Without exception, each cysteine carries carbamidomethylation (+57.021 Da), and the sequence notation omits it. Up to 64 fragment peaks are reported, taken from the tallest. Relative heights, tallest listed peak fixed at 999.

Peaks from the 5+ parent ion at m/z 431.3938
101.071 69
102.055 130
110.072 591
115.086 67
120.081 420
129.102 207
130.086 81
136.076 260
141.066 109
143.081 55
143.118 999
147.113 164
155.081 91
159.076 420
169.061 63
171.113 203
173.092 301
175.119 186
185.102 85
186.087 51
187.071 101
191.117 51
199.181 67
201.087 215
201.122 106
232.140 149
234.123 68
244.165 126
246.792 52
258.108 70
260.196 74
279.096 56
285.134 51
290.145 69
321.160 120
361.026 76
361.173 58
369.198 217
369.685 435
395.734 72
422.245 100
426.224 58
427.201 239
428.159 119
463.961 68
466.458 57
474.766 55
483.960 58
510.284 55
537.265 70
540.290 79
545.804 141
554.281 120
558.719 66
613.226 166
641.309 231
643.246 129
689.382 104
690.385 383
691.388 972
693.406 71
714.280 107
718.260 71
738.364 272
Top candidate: DANFHCAAHYDLPSGQHGR
Reliability: fairly high
Monoisotopic mass: 2151.9293 Da
Mass error: +1.5 ppm
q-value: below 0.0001
From protein: Basal cell adhesion molecule (Bcam, Q9R069)
Precursor neutral mass: 2151.933 Da
Residues the ladder does not order: D1-A2, N3-D11, G15-Q16
Fragment annotation: 101.071 (Q immonium), 110.072 (H immonium), 120.081 (F immonium), 136.076 (Y immonium), 159.076 (a2), 169.061 (b2-18), 175.119 (y1), 185.102 (y3^2), 187.071 (b2), 232.140 (y2), 246.792 (y7^3), 321.160 (y6^2), 361.173 (y7-17^2), 369.198 (y3), 369.685 (y7^2), 426.224 (y8^2), 554.281 (y5), 641.309 (y6), 643.246 (b11-17^2), 738.364 (y7)

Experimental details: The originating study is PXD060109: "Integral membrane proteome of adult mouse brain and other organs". Taxon: Mus musculus. Recorded for this sample: genotype: wild type; material: lung; extract: integral membrane fraction (carbonate-extracted); time: adult. Protease for the digest: trypsin.